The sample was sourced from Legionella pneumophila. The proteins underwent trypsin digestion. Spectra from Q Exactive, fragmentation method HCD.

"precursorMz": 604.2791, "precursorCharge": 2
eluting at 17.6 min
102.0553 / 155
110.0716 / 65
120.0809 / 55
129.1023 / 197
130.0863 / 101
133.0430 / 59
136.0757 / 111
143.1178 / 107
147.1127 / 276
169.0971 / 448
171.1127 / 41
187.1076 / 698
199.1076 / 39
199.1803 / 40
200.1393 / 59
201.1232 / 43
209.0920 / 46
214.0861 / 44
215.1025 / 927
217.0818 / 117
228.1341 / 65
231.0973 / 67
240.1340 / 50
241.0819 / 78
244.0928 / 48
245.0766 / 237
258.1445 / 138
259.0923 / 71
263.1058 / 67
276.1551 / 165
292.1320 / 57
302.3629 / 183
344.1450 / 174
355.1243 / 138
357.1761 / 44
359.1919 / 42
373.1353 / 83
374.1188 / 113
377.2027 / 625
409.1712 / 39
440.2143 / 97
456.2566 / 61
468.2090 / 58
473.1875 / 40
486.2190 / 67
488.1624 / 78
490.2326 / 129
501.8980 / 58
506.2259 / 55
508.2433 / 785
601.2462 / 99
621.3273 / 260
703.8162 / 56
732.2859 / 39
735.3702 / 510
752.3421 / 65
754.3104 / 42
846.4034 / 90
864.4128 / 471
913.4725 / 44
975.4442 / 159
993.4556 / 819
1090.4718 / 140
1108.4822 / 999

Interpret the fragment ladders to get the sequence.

Precursor at m/z 604.2791 and 2+, hence neutral mass 1206.544 Da.

y series, C-terminal residue first, counted from water plus a proton (19.018):
y1 147.1127: +128.0949 = K
y2 276.1551: +129.0424 = E
y3 377.2027: +101.0476 = T
y4 508.2433: +131.0406 = M
y5 621.3273: +113.0840 = L/I
y6 735.3702: +114.0429 = N
y7 864.4128: +129.0426 = E
y8 993.4556: +129.0428 = E
y9 1108.4822: +115.0266 = D
Going from the last y ion to the whole peptide (MH+): 99.07 = V

For the b series, read from the N-terminus and start from a proton (1.007):
b2 215.1025: +214.0952 = a gap (could be D + V, in either order)
b3 344.1450: +129.0425 = E
b4 473.1875: +129.0425 = E

For the matched peptide, VDEENIMTEK, the calculated mass is 1206.544 Da. These steps cannot tell L from I.

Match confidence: 99%
Annotation:
m/z 102.0553: E immonium
m/z 129.1023: y1-18
m/z 130.0863: y1-17
m/z 147.1127: y1
m/z 187.1076: a2
m/z 200.1393: int. NI-28
m/z 215.1025: b2
m/z 217.0818: int. DE-28
m/z 228.1341: int. NI
m/z 231.0973: int. TE
m/z 241.0819: int. EE-18
m/z 244.0928: int. EN
m/z 245.0766: int. DE
m/z 258.1445: y2-18
m/z 259.0923: int. EE
m/z 276.1551: y2
m/z 344.1450: b3
m/z 355.1243: int. EEN-18
m/z 357.1761: int. ENI
m/z 359.1919: y3-18
m/z 373.1353: int. EEN
m/z 374.1188: int. DEE
m/z 377.2027: y3
m/z 473.1875: b4
m/z 486.2190: int. EENI
m/z 488.1624: int. DEEN
m/z 490.2326: y4-18
m/z 508.2433: y4
m/z 621.3273: y5
m/z 735.3702: y6
m/z 846.4034: y7-18
m/z 864.4128: y7
m/z 975.4442: y8-18
m/z 993.4556: y8
m/z 1090.4718: y9-18
m/z 1108.4822: y9